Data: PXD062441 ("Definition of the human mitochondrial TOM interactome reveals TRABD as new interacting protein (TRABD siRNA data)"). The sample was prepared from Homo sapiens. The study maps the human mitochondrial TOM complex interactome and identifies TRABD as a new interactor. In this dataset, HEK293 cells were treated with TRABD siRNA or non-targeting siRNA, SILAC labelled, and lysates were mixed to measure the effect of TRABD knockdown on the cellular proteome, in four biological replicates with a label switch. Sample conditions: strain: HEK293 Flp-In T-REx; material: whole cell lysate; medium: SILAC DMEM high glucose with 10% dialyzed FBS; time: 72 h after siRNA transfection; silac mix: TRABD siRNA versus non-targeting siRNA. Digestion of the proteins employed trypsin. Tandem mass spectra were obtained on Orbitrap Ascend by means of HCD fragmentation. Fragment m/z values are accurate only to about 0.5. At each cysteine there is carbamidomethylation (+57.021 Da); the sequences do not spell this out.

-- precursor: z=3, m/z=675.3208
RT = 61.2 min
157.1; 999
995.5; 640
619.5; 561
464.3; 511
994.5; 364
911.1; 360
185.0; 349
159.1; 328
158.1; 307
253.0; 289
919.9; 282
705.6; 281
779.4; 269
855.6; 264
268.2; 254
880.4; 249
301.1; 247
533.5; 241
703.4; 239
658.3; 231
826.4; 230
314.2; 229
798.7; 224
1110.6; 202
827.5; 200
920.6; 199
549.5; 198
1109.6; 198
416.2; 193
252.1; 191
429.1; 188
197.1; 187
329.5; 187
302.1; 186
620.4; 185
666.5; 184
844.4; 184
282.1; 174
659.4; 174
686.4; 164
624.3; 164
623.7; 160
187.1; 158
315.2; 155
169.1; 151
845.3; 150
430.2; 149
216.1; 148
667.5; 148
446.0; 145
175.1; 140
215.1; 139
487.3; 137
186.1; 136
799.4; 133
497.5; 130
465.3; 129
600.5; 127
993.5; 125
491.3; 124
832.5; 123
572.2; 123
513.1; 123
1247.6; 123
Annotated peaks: y1 (175.1) | y4 (464.3) | y6 (658.3) | y16(2+) (798.7) | y18(2+) (855.6) | y19(2+) (919.9) | b4 (429.1) | y1-H2O (157.1) | b15-H2O(2+) (703.4) | imm(W) (159.1) | y4+i (465.3)
Top candidate: WQGGERGLSGPSGPGHMASR
Confidence in the match: probable
PTMs: none
Elemental formula: C84H130N30O27S
Error: -1.8 ppm
Intensity explained: 24%
Backbone bonds with an ion: 6 of 19
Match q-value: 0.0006
Source protein: Scaffold attachment factor B2 (SAFB2, Q14151)
Position in protein: 878-897
Measured neutral mass: 2022.941 Da
Stretches of unproven order: E5-P14, G15-H16, M17-S19